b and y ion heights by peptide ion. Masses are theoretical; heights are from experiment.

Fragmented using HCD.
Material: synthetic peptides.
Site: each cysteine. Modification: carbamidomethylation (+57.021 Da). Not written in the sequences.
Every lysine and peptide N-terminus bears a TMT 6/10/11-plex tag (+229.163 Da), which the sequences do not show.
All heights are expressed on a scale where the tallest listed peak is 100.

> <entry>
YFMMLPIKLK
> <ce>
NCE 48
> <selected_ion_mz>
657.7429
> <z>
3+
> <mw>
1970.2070
Ion m/z    abundance  Ion
================================
671.342    100        b3
540.302    87         b2
376.276    77         y1
393.234    77         b1
802.383    68         b4
489.360    47         y2
915.467    26         b5
528.881    22         y5++
1056.755   20         y5
846.618    13         y3
585.423    6          y6++
959.702    6          y4
1012.520   5          b6
END

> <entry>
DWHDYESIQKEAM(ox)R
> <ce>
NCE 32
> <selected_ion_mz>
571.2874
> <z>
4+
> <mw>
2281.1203
Ion m/z    abundance  Ion
================================
392.185    100        b4++
345.197    46         b1
807.903    36         y11++
668.858    33         y9++
604.337    32         y8++
750.390    32         y10++
334.671    30         b3++
538.238    24         b6++
473.716    20         b5++
646.651    19         y13+++
581.754    12         b7++
175.119    11         y1
504.279    10         y6++
393.191    9          y3
560.821    9          y7++
584.624    8          y12+++
668.335    8          b3
531.276    7          b2
783.362    7          b4
440.250    5          y5++
630.653    5          b11+++
587.638    4          b10+++
703.344    4          b13+++
654.332    2          b12+++
638.296    1          b8++
END

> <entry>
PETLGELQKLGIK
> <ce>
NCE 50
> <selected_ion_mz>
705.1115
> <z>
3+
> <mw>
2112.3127
Ion m/z    abundance  Ion
================================
456.266    100        b2
376.276    96         y1
856.461    87         b6
557.313    76         b3
546.381    61         y3
727.419    58         b5
670.397    37         b4
659.465    36         y4
969.545    26         b7
489.360    19         y2
1097.604   17         b8
1016.723   6          y5
327.223    5          b1
784.477    4          b10++
END

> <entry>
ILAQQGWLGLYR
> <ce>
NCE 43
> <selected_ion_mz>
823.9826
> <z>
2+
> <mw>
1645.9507
Ion m/z    abundance  Ion
================================
343.254    100        b1
175.119    56         y1
456.338    52         b2
527.375    33         b3
840.514    25         b6
655.434    21         b4
1304.711   16         y11
508.288    15         y4
338.182    13         y2
783.493    12         b5
1191.627   12         y10
864.473    10         y7
621.372    7          y5
1026.593   6          b7
992.531    5          y8
1120.590   5          y9
807.451    4          y6
451.266    3          y3
1196.699   3          b9
1139.677   2          b8
1472.846   2          b11
END

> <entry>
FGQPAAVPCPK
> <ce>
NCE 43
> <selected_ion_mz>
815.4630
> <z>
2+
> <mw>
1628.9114
Ion m/z    abundance  Ion
================================
473.328    100        y2
730.409    79         b5
562.319    61         b3
434.260    36         b2
801.446    32         b6
377.239    24         b1
376.276    15         y1
633.359    14         y3
900.514    7          b7
659.371    5          b4
829.480    3          y5
1068.607   2          y8
1157.598   1          b9
END

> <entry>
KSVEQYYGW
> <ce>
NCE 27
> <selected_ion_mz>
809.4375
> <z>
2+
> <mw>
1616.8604
Ion m/z    abundance  Ion
================================
678.882    100        b7++
597.350    96         b6++
707.393    73         b8++
515.818    42         b5++
1030.630   22         b5
1193.693   19         b6
902.571    14         b4
451.789    11         b4++
262.119    10         y2
205.097    7          y1
1356.756   7          b7
587.428    6          b1
425.182    5          y3
773.529    5          b3
1413.778   5          b8
588.245    2          y4
674.460    2          b2
END

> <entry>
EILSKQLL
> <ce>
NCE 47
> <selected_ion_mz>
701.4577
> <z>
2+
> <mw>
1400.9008
Ion m/z    abundance  Ion
================================
359.213    100        b1
472.297    47         b2
585.381    23         b3
672.413    10         b4
817.534    6          y5
515.339    5          b5++
579.368    3          b6++
730.502    3          y4
132.102    2          y1
930.619    2          y6
END

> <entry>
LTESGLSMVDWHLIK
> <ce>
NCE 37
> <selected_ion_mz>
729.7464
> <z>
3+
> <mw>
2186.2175
Ion m/z    abundance  Ion
================================
602.444    100        y3
489.360    99         y2
376.276    67         y1
1262.650   67         b10
917.514    37         b7
739.503    35         y4
370.255    30         y4++
830.482    25         b6
717.398    24         b5
1048.555   18         b8
343.254    17         b1
1448.729   13         b11
463.295    12         y5++
573.345    12         b3
1040.609   12         y6
793.398    11         b12++
1147.623   11         b9
925.582    10         y5
660.377    7          b4
444.302    6          b2
849.940    6          b13++
1139.677   4          y7
520.808    3          y6++
922.993    3          y14++
570.342    2          y7++
679.379    2          y9++
906.482    2          b14++
1357.750   2          y9
764.431    1          y11++
807.947    1          y12++
END

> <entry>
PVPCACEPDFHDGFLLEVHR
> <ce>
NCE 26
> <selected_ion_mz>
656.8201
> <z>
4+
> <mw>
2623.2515
Ion m/z    abundance  Ion
================================
791.394    100        y13++
426.291    83         b2
754.412    31         b5
653.373    24         y5
683.375    22         b4
540.289    19         y4
935.931    19         y15++
527.932    15         y13+++
685.354    15         y11++
733.663    14         y18+++
855.915    10         y14++
411.246    8          y3
971.449    8          y16++
175.119    7          y1
624.290    7          y15+++
929.908    7          b14++
986.450    7          b15++
1043.485   7          b7
312.178    5          y2
327.190    5          y5++
742.868    5          y12++
914.443    5          b6
611.820    3          y10++
970.547    3          y8
1085.574   3          y9
383.732    2          y6++
END

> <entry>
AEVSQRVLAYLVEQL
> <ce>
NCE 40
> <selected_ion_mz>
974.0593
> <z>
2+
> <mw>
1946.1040
Ion m/z    abundance  Ion
================================
673.885    100        b10++
592.353    56         b9++
730.427    56         b11++
430.250    43         b2
301.207    26         b1
529.318    25         b3
779.961    22         b12++
844.483    21         b13++
556.835    19         b8++
616.350    13         b4
744.409    13         b5
1346.763   13         b10
132.102    8          y1
1459.847   8          b11
900.510    7          b6
1183.700   7          b9
260.160    6          y2
500.293    3          b7++
END